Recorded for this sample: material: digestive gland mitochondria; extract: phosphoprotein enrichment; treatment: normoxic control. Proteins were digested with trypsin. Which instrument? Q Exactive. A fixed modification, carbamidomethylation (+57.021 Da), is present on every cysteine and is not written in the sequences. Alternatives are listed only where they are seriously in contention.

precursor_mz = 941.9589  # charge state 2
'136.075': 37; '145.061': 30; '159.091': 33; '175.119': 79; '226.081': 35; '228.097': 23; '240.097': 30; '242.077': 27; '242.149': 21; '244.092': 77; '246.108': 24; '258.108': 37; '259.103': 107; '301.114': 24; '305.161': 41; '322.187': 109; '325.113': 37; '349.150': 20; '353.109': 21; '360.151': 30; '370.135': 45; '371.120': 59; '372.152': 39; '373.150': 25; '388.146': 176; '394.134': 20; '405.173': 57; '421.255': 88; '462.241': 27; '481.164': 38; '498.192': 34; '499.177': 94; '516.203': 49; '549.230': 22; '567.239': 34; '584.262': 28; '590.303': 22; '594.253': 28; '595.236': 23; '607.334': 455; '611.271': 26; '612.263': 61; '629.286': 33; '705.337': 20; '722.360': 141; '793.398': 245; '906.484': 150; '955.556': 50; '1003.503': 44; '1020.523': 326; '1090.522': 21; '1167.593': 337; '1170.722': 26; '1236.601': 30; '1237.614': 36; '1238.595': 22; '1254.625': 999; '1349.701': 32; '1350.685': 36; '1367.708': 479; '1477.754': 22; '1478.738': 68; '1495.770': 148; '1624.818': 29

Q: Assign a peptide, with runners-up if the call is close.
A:
  SGNEQLSFNLADWVFR, 99%

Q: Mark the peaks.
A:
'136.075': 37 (?); '145.061': 30 (b2); '159.091': 33 (immonium W); '175.119': 79 (y1); '226.081': 35 (internal NE-H2O); '228.097': 23 (?); '240.097': 30 (internal EQ-H2O); '242.077': 27 (b3-NH3); '242.149': 21 (internal QL); '244.092': 77 (internal NE); '246.108': 24 (?); '258.108': 37 (internal EQ); '259.103': 107 (b3); '301.114': 24 (internal GNE); '305.161': 41 (y2-NH3); '322.187': 109 (y2); '325.113': 37 (?); '349.150': 20 (internal SFN); '353.109': 21 (?); '360.151': 30 (a4); '370.135': 45 (b4-H2O); '371.120': 59 (b4-NH3); '372.152': 39 (internal NEQ); '373.150': 25 (internal ADW); '388.146': 176 (b4); '394.134': 20 (?); '405.173': 57 (?); '421.255': 88 (y3); '462.241': 27 (?); '481.164': 38 (?); '498.192': 34 (b5-H2O); '499.177': 94 (b5-NH3); '516.203': 49 (b5); '549.230': 22 (?); '567.239': 34 (?); '584.262': 28 (?); '590.303': 22 (y4-NH3); '594.253': 28 (?); '595.236': 23 (?); '607.334': 455 (y4); '611.271': 26 (?); '612.263': 61 (b6-NH3); '629.286': 33 (b6); '705.337': 20 (y5-NH3); '722.360': 141 (y5); '793.398': 245 (y6); '906.484': 150 (y7); '955.556': 50 (?); '1003.503': 44 (y8-NH3); '1020.523': 326 (y8); '1090.522': 21 (b10); '1167.593': 337 (y9); '1170.722': 26 (?); '1236.601': 30 (?); '1237.614': 36 (?); '1238.595': 22 (?); '1254.625': 999 (y10); '1349.701': 32 (y11-H2O); '1350.685': 36 (y11-NH3); '1367.708': 479 (y11); '1477.754': 22 (y12-H2O); '1478.738': 68 (y12-NH3); '1495.770': 148 (y12); '1624.818': 29 (y13)